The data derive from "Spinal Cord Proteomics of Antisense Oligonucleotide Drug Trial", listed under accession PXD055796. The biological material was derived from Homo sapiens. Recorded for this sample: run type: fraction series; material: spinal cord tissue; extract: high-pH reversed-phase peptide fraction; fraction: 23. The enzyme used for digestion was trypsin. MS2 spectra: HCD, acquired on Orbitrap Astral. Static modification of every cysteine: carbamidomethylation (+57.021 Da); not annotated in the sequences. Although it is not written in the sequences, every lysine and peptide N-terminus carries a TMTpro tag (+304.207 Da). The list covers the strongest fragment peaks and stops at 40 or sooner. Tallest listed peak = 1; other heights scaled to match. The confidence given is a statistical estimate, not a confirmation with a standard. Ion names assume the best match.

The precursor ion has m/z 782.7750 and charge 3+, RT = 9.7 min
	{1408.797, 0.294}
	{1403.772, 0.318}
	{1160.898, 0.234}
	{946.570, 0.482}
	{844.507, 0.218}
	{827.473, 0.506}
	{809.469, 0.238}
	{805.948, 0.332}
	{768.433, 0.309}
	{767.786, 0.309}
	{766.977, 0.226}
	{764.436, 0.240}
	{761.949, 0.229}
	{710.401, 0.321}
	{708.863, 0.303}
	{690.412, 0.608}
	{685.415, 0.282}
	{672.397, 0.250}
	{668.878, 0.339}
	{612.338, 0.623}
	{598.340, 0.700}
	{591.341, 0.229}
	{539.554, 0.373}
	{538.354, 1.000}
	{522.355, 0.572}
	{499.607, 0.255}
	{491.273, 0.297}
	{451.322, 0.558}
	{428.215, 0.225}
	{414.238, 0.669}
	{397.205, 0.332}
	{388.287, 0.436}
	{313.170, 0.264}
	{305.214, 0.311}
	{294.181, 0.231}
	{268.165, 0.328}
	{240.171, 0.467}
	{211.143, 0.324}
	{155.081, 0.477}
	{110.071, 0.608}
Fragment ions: 451.322 -> y1 +K, 522.355 -> y2 +A, 591.341 -> b3 +NAT, 690.412 -> b4 +V, 827.473 -> b5 +H, 414.238 -> b5++, 491.273 -> b7++ +PG, 612.338 -> b9++ +LE, 668.878 -> b10++ +L, 946.570 -> y6-CH4SO, 672.397 -> b4-H2O, 268.165 -> int PGL, 397.205 -> int PGLE, 110.071 -> imm. H, 305.214 -> cleaved tag
Candidates:
  NATVHPGLELPLM[Oxidation]MAK - 0.50
  NATVHPGLELPLMM[Oxidation]AK - 0.50
Protein's organism: Homo sapiens